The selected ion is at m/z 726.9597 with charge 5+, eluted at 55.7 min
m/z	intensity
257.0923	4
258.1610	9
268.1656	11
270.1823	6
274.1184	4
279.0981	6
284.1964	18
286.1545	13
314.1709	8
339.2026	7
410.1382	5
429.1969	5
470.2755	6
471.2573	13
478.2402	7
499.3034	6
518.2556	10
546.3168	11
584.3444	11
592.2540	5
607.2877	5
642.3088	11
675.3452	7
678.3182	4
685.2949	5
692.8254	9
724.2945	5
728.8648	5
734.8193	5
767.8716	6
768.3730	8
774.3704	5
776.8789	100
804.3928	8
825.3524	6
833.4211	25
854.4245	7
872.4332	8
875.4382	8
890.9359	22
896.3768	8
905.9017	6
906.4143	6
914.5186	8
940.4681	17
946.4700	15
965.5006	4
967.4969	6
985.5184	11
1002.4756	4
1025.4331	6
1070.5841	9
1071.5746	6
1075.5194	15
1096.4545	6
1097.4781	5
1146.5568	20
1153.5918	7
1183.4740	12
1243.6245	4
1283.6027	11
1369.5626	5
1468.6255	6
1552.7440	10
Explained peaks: VW-28 internal at 258.1610 | WS internal at 274.1184 | YD internal at 279.0981 | b(3) at 284.1964 | VW internal at 286.1545 | DVV internal at 314.1709 | MYD internal at 410.1382 | DVVD internal at 429.1969 | b(4) at 470.2755 | PATHA internal at 478.2402 | y(14)^3+ at 518.2556 | y(4) at 546.3168 | y(11)^2+ at 642.3088 | y(5) at 675.3452 | y(12)^2+ at 692.8254 | y(14)-18^2+ at 767.8716 | y(14)-17^2+ at 768.3730 | y(14)^2+ at 776.8789 | y(6) at 804.3928 | y(15)^2+ at 833.4211 | y(7) at 875.4382 | y(16)^2+ at 890.9359 | y(17)^2+ at 940.4681 | y(8) at 946.4700 | y(9) at 1075.5194 | y(10) at 1146.5568 | b(12) at 1243.6245 | y(11) at 1283.6027 | y(14) at 1552.7440
Leading candidate: ALVWSAEATKGEMYDVVDIPATHAEAAEEWRGK [0.99]
Molecular formula: C161H244N42O52S
Monoisotopic mass: 3629.7460 Da
Error: +4.4 ppm
Share of listed intensity explained: 63%
Bonds covered: 16 of 32
Precursor neutral mass: 3629.762 Da
Residues the ladder does not order: A1-V3, S5-E12, M13-V16, P20-A21, W30-K33

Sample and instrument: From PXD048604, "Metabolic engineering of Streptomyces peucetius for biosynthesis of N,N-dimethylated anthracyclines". Taxon: Streptomyces peucetius subsp. caesius. Protease used: trypsin. Measured on Q Exactive HF (HCD).